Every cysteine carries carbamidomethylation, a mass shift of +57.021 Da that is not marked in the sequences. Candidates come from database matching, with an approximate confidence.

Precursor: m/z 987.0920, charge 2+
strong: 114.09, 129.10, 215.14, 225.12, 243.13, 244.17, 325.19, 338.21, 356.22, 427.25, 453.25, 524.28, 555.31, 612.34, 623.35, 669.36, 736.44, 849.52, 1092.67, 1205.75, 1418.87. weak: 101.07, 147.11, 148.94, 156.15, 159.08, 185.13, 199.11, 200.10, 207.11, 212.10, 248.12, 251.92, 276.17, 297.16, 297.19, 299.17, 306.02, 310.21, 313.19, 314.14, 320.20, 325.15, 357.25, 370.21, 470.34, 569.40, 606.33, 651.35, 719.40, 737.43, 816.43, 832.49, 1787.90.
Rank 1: [+42.0106]-VTIAQGGVLPNIQAVLLPK [probable]
Mods: acetylation on the N-terminus; Formula: C91H157N23O25; Calculated monoisotopic mass: 1972.1721 Da; Precursor mass error: -1.3 ppm; Intensity explained: 80%; Backbone bonds with an ion: 13 of 18; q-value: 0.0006; Precursor neutral mass: 1972.169 Da; Residues the ladder does not order: V1-T2, P10-A14
Assigned peaks: 225.12 [b(2)-H2O+] | 338.21 [b(3)-H2O+] | 1092.67 [y(10)+] | 243.13 [b(2)+] | 244.17 [y(2)+] | 427.25 [b(4)+] | 623.35 [PNIQAV internal] | 356.22 [b(3)+] | 612.34 [b(6)+] | 1418.87 [y(14)+] | 524.28 [PNIQA internal] | 215.14 [a(2)+] | 325.19 [LPN internal] | 114.09 [a(1)+] | 669.36 [b(7)+] | 1205.75 [y(11)+] | 453.25 [PNIQ internal] | 555.31 [b(5)+] | 129.10 [y(1)-H2O+] | 310.21 [VLP internal] | 147.11 [y(1)+] | 357.25 [y(3)+] | 651.35 [b(7)-H2O+] | 185.13 [IA internal] | 470.34 [y(4)+] | 299.17 [QAV internal] | 313.19 [IAQ internal] | 370.21 [IAQG internal] | 212.10 [PN internal] | 200.10 [AQ internal] | 569.40 [y(5)+] | 314.14 [AQGG internal] | 101.07 [imm(Q)]

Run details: Material from Homo sapiens was analysed. Recorded for this sample: run type: fraction series; material: kidney cortex biopsy, pooled; fraction: gel slice 18. Cleaved with trypsin. Instrument used: Q Exactive HF.